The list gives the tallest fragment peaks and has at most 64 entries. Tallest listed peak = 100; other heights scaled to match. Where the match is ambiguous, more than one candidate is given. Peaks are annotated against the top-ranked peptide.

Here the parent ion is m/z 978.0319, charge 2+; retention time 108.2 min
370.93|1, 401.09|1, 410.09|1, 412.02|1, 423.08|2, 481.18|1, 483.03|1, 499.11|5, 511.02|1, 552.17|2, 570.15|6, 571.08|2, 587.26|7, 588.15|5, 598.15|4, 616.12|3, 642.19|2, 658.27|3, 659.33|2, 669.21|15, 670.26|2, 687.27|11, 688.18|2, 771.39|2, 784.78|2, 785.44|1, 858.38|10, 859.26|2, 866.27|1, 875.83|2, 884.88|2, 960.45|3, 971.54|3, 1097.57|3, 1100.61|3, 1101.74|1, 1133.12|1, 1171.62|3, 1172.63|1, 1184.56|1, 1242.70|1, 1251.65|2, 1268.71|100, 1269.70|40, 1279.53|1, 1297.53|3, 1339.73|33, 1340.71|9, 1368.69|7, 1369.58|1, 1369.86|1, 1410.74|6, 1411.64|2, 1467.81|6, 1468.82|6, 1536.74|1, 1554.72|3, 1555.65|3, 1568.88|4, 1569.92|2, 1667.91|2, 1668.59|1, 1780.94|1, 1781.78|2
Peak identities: y4 587.26, y5 658.27, y6 771.39, y7 858.38, y8 971.54, y9 1100.61, y10 1171.62, y11 1268.71, y12 1339.73, y13 1410.74, y14 1467.81, y15 1568.88, y15++ 784.78, b7 616.12, b8 687.27, b12 1097.57, b13 1184.56, b14 1297.53, b15 1368.69, b16 1554.72, b18 1780.94, b7-H2O 598.15, b8-H2O 669.21, b16-H2O 1536.74, b8-H2O isotope 670.26, b8 isotope 688.18, y7 isotope 859.26, y9 isotope 1101.74, y10 isotope 1172.63, y11 isotope 1269.70, y12 isotope 1340.71, b15 isotope 1369.58, y13 isotope 1411.64, y14 isotope 1468.82, b16 isotope 1555.65, y15 isotope 1569.92, b18 isotope 1781.78
Peptide: VSAETGAAPAEISLAWLLR - 0.99
Modified residues: none
Monoisotopic mass: 1954.0524 Da
Matched intensity: 86%
Backbone bonds with an ion: 14 of 18
Neutral mass: 1954.049 Da
Stretches of unproven order: V1-E4

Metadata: Taxonomy: Rhizobium cf. leguminosarum. Conditions of this sample: material: whole cell lysate; treatment: sulfoquinovose. Digested with trypsin. Acquisition: CID on LTQ Orbitrap Elite. Expect fragment mass errors of up to 0.5 m/z.